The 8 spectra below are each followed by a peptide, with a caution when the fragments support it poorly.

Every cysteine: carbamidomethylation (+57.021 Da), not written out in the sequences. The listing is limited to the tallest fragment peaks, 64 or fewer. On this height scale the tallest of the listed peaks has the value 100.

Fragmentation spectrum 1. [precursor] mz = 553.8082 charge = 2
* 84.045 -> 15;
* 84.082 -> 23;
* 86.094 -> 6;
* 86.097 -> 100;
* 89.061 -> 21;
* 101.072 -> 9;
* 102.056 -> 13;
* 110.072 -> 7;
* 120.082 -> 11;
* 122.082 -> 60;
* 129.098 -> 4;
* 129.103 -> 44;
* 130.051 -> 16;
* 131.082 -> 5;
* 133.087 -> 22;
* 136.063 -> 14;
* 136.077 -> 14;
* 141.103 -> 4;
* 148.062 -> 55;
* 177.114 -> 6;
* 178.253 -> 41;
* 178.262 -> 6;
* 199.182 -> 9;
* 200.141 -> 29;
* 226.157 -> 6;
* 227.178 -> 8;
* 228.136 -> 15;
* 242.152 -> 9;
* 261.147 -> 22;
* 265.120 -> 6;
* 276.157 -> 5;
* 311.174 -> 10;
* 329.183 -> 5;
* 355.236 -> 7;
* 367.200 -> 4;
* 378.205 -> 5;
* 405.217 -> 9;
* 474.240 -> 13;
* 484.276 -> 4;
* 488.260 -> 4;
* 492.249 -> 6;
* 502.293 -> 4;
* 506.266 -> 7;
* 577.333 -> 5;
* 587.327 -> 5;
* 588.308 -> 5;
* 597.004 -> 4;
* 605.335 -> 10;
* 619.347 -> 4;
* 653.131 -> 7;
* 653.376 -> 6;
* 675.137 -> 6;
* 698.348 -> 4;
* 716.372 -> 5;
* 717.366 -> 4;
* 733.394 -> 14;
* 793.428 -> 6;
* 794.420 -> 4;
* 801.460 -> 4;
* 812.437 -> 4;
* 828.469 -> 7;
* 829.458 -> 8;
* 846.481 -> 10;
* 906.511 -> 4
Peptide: NLTYLQLLE
Confidence in the match: firm, 99%
Precursor error: -0.1 ppm; Precursor neutral mass: 1105.602 Da
Annotation:
- imm(E-H2O), 84.05
- imm(L/I), 86.10
- imm(Q), 101.07
- imm(E), 102.06
- y1-H2O, 130.05
- imm(Y), 136.08
- y1, 148.06
- int. LL-CO, 199.18
- a2, 200.14
- int. LL, 227.18
- b2, 228.14
- int. LQ, 242.15
- y2, 261.15
- int. TY, 265.12
- b3-H2O, 311.17
- b3, 329.18
- int. LQL, 355.24
- int. LTY, 378.21
- int. YLQ, 405.22
- b4-H2O, 474.24
- y4-H2O, 484.28
- b4, 492.25
- y4, 502.29
- int. TYLQ, 506.27
- b5-H2O, 587.33
- b5-NH3, 588.31
- b5, 605.34
- b6-NH3, 716.37
- b6, 733.39
- b7-H2O, 828.47
- b7-NH3, 829.46
- b7, 846.48

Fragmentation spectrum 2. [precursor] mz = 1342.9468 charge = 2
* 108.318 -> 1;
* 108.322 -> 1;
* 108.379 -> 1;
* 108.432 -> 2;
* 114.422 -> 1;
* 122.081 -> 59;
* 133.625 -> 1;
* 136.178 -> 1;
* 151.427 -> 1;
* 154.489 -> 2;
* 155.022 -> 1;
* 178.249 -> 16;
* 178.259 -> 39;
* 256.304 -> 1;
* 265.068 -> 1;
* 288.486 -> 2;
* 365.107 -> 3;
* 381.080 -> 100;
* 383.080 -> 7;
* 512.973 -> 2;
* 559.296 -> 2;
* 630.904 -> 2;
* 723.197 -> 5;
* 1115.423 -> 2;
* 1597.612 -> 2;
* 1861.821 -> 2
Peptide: not identified
Precursor neutral mass: 2683.879 Da

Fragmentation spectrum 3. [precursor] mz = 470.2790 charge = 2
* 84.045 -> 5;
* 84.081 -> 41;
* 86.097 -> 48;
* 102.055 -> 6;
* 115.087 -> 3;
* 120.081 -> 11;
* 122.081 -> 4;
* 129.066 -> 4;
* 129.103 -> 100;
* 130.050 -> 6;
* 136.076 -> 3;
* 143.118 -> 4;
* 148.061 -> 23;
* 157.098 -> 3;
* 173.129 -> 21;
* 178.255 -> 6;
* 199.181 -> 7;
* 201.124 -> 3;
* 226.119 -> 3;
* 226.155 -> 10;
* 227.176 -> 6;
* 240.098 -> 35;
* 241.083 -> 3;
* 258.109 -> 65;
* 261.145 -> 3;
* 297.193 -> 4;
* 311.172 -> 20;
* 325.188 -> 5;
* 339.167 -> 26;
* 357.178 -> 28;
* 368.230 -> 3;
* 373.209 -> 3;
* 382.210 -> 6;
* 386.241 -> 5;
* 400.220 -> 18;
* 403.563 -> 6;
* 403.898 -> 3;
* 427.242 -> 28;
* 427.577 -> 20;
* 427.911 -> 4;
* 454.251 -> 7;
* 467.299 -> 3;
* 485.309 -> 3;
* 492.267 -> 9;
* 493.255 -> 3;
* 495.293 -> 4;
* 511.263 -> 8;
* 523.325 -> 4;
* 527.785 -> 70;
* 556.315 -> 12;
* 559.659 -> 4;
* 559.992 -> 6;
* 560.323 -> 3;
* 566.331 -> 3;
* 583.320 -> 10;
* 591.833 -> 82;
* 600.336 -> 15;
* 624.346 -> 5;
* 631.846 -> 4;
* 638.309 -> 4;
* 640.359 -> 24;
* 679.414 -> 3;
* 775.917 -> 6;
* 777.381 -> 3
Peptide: no confident match
Precursor neutral mass: 938.543 Da

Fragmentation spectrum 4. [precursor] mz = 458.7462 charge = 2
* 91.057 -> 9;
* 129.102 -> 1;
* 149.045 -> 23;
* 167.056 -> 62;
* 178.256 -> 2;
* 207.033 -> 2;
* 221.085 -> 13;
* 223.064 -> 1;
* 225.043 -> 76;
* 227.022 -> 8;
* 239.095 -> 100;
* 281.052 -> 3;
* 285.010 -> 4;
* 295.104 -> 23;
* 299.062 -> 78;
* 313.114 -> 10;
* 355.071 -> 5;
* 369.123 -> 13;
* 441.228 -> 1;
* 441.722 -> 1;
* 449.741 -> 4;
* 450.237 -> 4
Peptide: unknown
Precursor neutral mass: 915.478 Da

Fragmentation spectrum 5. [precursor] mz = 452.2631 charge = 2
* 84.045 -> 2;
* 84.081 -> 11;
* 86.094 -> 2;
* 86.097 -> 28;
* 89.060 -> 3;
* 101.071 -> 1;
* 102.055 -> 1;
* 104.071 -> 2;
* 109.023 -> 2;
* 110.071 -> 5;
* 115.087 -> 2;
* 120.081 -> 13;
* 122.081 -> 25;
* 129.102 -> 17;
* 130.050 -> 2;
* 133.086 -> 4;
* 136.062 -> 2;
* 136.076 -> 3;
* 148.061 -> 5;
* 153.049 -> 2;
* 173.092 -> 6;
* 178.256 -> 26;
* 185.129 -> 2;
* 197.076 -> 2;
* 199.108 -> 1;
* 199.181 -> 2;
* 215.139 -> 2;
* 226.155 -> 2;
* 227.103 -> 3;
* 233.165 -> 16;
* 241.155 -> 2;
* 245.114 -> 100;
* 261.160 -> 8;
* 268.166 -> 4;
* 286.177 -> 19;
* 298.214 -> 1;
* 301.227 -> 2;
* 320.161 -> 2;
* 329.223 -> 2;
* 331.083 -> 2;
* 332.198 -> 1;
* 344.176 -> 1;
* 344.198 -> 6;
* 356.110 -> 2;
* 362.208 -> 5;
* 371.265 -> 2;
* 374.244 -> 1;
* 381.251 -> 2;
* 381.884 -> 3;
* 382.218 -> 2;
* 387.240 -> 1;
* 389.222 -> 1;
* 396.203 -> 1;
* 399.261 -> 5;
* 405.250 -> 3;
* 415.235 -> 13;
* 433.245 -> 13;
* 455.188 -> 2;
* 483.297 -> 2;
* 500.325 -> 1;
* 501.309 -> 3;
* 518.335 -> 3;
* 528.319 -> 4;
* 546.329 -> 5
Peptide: FITALIPE
Confidence in the match: good, 95%
Precursor error: +0.4 ppm; Precursor neutral mass: 902.512 Da
Annotation:
- imm(E-H2O), 84.05
- imm(L/I), 86.10
- imm(E), 102.06
- imm(F), 120.08
- y1-H2O, 130.05
- y1, 148.06
- int. TA, 173.09
- int. AL, 185.13
- int. IT, 215.14
- y2-H2O, 227.10
- a2, 233.17
- y2, 245.11
- b2, 261.16
- int. ITA-H2O, 268.17
- int. ITA, 286.18
- int. ALI, 298.21
- b3-H2O, 344.20
- b3, 362.21
- int. ITAL, 399.26
- a4, 405.25
- b4-H2O, 415.24
- b4, 433.25
- a5, 518.34
- b5-H2O, 528.32
- b5, 546.33

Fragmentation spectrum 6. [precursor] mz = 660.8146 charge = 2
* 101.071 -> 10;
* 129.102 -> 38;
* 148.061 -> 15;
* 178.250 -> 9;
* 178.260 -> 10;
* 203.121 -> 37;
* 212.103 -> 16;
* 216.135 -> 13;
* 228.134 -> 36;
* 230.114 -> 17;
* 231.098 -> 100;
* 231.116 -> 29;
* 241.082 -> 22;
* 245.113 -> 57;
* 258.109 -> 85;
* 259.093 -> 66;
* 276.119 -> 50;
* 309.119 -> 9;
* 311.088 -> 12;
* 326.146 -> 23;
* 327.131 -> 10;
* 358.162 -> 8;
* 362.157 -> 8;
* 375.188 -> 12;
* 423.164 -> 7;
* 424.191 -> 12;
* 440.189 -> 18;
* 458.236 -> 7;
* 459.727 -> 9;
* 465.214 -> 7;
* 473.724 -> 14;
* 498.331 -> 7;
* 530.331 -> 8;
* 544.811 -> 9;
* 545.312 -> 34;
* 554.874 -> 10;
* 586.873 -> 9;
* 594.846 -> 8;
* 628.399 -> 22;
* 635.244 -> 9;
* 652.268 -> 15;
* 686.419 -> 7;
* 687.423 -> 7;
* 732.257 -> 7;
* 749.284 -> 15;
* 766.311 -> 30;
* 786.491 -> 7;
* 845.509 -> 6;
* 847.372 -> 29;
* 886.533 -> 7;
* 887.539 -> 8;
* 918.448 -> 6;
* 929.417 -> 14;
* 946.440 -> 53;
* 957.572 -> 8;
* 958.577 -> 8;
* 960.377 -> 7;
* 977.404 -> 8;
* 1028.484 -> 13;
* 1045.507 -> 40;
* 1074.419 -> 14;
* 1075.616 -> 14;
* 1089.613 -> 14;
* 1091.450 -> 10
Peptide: SKNQCTQVVQE
Confidence in the match: firm, 98%
Precursor error: +0.5 ppm; Precursor neutral mass: 1319.615 Da
Annotation:
- imm(Q), 101.07
- y1, 148.06
- b2, 216.14
- y2-H2O, 258.11
- y2-NH3, 259.09
- y2, 276.12
- y3-NH3, 358.16
- y3, 375.19
- b7++, 424.19
- b4, 458.24
- b8-NH3++, 465.21
- b8++, 473.72
- b7, 847.37
- a8, 918.45
- b8-NH3, 929.42
- b8, 946.44
- b9-NH3, 1028.48
- b9, 1045.51

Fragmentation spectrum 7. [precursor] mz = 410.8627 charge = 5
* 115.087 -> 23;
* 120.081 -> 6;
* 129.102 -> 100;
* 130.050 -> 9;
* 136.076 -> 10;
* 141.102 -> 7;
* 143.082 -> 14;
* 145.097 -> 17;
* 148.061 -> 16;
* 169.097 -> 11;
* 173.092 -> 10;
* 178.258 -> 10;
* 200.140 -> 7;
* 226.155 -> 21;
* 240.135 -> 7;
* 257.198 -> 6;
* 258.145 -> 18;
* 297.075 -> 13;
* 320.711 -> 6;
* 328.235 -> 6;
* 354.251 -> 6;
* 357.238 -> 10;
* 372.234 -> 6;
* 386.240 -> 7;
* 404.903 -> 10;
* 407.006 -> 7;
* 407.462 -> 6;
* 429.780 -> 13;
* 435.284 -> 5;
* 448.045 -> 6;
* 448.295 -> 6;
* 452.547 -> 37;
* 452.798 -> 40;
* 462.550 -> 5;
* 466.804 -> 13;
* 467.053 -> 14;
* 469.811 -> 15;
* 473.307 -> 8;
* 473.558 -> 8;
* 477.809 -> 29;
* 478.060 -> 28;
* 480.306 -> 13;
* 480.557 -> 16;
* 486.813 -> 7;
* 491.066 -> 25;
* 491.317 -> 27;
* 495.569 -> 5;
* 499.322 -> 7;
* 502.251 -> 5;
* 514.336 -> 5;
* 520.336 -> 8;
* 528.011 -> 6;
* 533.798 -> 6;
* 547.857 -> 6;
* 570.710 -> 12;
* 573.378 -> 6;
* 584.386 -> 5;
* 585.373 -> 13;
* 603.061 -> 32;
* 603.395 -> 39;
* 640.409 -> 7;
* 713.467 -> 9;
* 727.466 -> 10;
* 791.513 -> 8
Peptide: no reliable match
Precursor neutral mass: 2049.277 Da

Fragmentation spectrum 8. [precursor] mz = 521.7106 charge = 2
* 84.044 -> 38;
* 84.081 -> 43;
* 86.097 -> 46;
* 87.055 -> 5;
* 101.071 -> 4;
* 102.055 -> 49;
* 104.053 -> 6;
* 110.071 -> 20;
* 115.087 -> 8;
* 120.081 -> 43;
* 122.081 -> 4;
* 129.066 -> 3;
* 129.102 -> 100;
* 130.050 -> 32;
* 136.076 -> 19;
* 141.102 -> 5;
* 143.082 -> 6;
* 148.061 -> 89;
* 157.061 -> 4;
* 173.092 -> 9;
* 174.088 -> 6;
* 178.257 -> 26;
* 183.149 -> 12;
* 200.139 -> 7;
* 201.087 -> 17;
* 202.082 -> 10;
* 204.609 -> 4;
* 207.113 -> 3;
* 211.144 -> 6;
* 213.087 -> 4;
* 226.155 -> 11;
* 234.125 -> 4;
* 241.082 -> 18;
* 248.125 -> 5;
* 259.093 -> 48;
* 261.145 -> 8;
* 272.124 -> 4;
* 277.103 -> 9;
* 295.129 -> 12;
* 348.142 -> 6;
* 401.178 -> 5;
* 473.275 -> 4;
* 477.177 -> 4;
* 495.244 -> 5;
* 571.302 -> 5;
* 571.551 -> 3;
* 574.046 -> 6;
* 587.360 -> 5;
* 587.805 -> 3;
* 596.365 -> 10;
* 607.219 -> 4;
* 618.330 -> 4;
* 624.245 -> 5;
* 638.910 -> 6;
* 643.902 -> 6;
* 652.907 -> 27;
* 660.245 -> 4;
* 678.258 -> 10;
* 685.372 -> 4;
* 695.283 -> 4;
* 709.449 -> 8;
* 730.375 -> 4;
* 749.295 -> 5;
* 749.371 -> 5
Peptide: NSSGMFAAEE
Confidence in the match: good, 95%
Precursor error: -0.6 ppm; Precursor neutral mass: 1041.407 Da
Annotation:
- imm(E-H2O), 84.04
- a1, 87.06
- imm(E), 102.06
- imm(M), 104.05
- imm(F), 120.08
- y1-H2O, 130.05
- y1, 148.06
- a2, 174.09
- b2, 202.08
- y2-H2O, 259.09
- int. AAE, 272.12
- y2, 277.10
- y3, 348.14
- b5, 477.18
- b6-NH3, 607.22
- b6, 624.25
- b7-NH3, 678.26
- b7, 695.28
- b8-NH3, 749.30

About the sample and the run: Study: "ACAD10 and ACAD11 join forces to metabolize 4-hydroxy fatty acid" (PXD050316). Sample source (organism): Homo sapiens. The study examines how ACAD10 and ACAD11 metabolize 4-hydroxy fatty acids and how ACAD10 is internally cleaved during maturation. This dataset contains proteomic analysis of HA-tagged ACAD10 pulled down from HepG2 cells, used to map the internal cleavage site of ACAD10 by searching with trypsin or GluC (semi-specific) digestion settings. Experimental condition: material: cell lysate affinity pull-down; extract: anti-HA pull-down. Protease: Glu-C. The peptide ions were fragmented by HCD; the mass spectrometer was Orbitrap Fusion Lumos.